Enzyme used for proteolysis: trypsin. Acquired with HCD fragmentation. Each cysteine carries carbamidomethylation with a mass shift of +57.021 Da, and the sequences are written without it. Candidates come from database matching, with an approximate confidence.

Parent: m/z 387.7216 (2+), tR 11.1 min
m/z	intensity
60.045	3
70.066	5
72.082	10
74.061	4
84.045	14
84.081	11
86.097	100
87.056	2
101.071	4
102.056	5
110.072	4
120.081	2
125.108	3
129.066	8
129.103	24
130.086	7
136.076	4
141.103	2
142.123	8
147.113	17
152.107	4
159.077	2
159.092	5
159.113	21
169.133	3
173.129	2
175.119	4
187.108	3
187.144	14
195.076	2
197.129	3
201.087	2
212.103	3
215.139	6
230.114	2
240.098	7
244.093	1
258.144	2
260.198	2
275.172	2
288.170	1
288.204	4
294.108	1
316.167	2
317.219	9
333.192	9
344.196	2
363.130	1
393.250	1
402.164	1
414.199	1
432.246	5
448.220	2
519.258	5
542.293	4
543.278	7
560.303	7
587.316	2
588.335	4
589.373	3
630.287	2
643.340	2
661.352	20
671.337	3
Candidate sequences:
1) LTQDGLK, probability 99%
Molecular formula: C33H59N9O12 | Monoisotopic mass: 773.4283 Da | Precursor mass error: +0.4 ppm | Measured neutral mass: 773.429 Da | Order not fixed by the main ion series: none
Fragment matches:
immonium T: 74.061
immonium Q-NH3: 84.045
immonium K-NH3: 84.081
immonium L/I: 86.097
immonium Q: 101.071
y1-H2O: 129.103
y1-NH3: 130.086
y1: 147.113
a2: 187.144
b2-H2O: 197.129
TQ-H2O internal: 212.103
b2: 215.139
TQ internal: 230.114
QD internal: 244.093
y2: 260.198
y3: 317.219
TQDG internal: 402.164
QDGL internal: 414.199
y4: 432.246
y5-H2O: 542.293
y5-NH3: 543.278
y5: 560.303
y6-H2O: 643.340
y6: 661.352